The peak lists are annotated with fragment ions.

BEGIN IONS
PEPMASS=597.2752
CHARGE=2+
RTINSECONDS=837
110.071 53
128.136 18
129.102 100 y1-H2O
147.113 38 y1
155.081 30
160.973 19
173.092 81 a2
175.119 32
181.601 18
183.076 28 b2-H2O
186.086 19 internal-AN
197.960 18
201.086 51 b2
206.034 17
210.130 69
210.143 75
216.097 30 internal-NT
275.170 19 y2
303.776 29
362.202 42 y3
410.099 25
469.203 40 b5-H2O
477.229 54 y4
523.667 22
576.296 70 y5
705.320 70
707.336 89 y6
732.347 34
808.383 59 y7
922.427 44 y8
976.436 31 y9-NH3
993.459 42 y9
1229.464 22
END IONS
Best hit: EAANTMVDSQK
Certainty: very strong, 99%
PTMs: none; Calculated monoisotopic mass: 1192.5394 Da; Intensity explained: 60%; Bonds covered: 9 of 10; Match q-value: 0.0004; Residues the ladder does not order: E1-A2

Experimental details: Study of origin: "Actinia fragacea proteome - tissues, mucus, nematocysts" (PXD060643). Taxonomy: Actinia fragacea. The sample: extract: SDT buffer protein extract, trypsin digest. Proteins were subjected to digestion with trypsin. Spectra were recorded on Q Exactive HF using HCD fragmentation.